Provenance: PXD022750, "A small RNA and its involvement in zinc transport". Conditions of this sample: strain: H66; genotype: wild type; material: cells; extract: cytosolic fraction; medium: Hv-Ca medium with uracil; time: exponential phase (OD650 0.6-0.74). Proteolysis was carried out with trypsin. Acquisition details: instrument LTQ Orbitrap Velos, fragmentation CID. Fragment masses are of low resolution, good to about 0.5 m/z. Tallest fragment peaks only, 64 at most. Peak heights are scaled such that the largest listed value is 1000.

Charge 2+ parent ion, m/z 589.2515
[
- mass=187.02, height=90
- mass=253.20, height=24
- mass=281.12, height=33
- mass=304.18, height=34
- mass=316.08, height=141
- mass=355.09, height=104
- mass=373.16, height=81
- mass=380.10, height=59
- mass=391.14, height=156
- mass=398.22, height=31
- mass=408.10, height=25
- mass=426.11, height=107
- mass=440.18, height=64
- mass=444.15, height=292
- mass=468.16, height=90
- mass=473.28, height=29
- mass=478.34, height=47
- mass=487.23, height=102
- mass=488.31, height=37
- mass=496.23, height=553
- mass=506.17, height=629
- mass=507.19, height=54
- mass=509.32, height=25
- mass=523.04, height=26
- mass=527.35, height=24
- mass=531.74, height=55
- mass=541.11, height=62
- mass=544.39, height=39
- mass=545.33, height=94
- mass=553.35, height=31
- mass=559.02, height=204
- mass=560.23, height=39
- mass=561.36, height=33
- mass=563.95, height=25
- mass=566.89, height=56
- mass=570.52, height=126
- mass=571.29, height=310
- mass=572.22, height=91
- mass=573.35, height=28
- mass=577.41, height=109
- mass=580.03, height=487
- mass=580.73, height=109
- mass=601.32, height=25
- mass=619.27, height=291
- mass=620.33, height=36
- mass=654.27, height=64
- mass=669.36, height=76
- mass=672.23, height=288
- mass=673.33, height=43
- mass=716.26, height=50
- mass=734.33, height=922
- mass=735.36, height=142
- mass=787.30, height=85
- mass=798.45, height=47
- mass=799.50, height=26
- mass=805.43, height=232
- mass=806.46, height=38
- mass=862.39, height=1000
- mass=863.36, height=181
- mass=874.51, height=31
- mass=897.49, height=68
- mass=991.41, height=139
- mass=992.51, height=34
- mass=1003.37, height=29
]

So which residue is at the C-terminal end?
R, that is, arginine.

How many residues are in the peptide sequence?
Length: 11 residues.

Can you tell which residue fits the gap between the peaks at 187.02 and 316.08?
Delta = 129.06; match: glutamate (E) (residue mass 129.04).

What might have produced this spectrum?
DAEGADIDSER
Posterior probability: 0.99
Lower-ranked matches: none

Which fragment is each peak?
{"187.02": "b2", "304.18": "y2", "316.08": "b3", "355.09": "b4-H2O", "373.16": "b4 or y3-H2O", "391.14": "y3", "426.11": "b5-H2O", "444.15": "b5", "487.23": "y9-H2O²⁺", "496.23": "y9²⁺", "506.17": "y4", "507.19": "y4+i", "531.74": "y10²⁺", "541.11": "b6-H2O", "559.02": "b6", "580.03": "p-H2O²⁺", "601.32": "y5-H2O", "619.27": "y5", "620.33": "y5+i", "654.27": "b7-H2O", "672.23": "b7", "673.33": "b7+i", "716.26": "y6-H2O", "734.33": "y6", "735.36": "y6+i", "787.30": "b8", "805.43": "y7", "806.46": "y7+i", "862.39": "y8", "863.36": "y8+i", "991.41": "y9", "992.51": "y9+i", "1003.37": "b10"}

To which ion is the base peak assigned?
m/z 862.39 corresponds to y8, i.e. the last 8 residues (GADIDSER), charge 1+.

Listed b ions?
b2, b3, b5, b6, b7, b8 and b10.